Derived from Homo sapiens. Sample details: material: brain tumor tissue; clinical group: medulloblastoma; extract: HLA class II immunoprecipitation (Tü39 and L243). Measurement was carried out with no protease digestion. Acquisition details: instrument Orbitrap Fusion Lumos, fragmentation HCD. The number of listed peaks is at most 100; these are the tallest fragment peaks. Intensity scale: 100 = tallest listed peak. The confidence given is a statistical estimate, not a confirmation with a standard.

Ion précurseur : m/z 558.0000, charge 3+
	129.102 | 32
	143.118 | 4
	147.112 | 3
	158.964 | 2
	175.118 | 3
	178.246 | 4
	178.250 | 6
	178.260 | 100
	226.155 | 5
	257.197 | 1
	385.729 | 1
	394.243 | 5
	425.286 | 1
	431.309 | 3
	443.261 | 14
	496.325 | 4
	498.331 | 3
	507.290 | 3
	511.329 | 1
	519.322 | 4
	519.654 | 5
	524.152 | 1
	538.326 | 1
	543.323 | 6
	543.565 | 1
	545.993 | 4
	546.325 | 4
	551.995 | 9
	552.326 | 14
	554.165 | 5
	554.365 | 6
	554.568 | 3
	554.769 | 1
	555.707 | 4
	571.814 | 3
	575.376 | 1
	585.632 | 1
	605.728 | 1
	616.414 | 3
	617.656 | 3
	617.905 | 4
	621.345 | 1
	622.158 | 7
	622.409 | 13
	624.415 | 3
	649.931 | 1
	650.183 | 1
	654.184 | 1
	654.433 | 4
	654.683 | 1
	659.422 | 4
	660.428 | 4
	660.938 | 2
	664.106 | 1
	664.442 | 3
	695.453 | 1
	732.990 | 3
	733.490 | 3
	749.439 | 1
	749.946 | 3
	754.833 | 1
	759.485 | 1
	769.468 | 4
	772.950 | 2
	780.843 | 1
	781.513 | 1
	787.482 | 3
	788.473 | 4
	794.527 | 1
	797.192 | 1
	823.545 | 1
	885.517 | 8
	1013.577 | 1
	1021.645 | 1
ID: KVRKSSTPEEVKKR - 90%
PTMs: none
Calculated mass: 1670.9792 Da
Mass error: -0.6 ppm
Explained intensity: 23%
Bonds covered: 6 of 13
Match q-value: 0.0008
Protein: Cofilin-1 (CFL1, P23528)
Protein's organism: Homo sapiens
Precursor neutral mass: 1670.978 Da
Order not shown by the fragments: K1-T7
Fragment annotation:
175.118,y1
385.729,b7-17^2
394.243,b7^2
431.309,y3
443.261,y7^2
507.290,b9^2
551.995,p-18^3
552.326,p-17^3
571.814,b10^2
621.345,b11^2
659.422,y5
749.439,b13^2
759.485,a7
769.468,b7-18
787.482,b7
788.473,y6
885.517,y7
1013.577,b9